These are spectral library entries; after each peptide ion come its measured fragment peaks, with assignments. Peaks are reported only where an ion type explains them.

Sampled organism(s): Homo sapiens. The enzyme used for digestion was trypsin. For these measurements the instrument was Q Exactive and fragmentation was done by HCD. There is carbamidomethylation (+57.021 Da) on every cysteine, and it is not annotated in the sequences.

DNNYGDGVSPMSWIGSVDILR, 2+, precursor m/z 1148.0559
175.121 10 y1
230.080 22 b2
250.122 7 NY-28 internal
278.115 7 NY internal
288.208 9 y2
316.131 5 a3
327.096 5 b3-17
344.122 17 b3
401.292 15 y3
479.194 6 a4
490.159 3 b4-17
507.185 9 b4
516.323 15 y4
547.175 3 b5-17
564.204 3 b5
662.211 4 b6-17
736.265 3 b7
759.446 49 y7
817.325 3 b8-18
818.304 13 b8-17
835.336 6 b8
872.534 21 y8
904.359 4 b9-18
905.339 7 b9-17
922.376 4 b9
1058.612 18 y9
1145.651 19 y10
1276.693 4 y11
1373.719 86 y12
1460.750 100 y13
1616.830 19 y15
1731.849 7 y16
1788.864 21 y17
Assignment confidence: 0.99